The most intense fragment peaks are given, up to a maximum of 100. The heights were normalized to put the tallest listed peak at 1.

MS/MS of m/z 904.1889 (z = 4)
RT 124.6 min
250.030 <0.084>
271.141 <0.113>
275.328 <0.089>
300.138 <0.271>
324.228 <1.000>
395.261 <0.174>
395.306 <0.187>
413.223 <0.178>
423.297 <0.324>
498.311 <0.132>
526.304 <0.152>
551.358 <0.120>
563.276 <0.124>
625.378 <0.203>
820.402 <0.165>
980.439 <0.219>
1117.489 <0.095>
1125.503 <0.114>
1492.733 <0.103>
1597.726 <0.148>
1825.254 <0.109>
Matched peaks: 324.228 int PLL, 423.297 int PLLV, 300.138 b3, 980.439 y8, 625.378 b6, 413.223 b4, 820.402 y7, 526.304 b5, 1597.726 y13, 498.311 a5, 563.276 y5, 551.358 int PLLVGA, 271.141 int GAAA, 1117.489 y9
Interpretation: AMPLLVGAAANENLNDTHLAHLTEHC(+57.02)AWTESAR
ID confidence: high, 90%
Not ruled out: none found
Modified residues: carbamidomethylation on C26 | Theoretical neutral mass: 3612.7202 Da | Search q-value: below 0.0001 | Protein match: Uncharacterized protein (LtaPh_3215351, A0A640KQ23) | Position in protein: 53-85 | Precursor neutral mass: 3612.726 Da | Order taken from the database: A1-P3, G7-A20, H21-E24, A27-W28, T29-R33

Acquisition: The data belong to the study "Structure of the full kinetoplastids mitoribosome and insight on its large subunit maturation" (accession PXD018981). The study's record names Leishmania tarentolae and Trypanosoma cruzi cruzi. Proteolysis: trypsin. Run on Q Exactive, fragmented with HCD.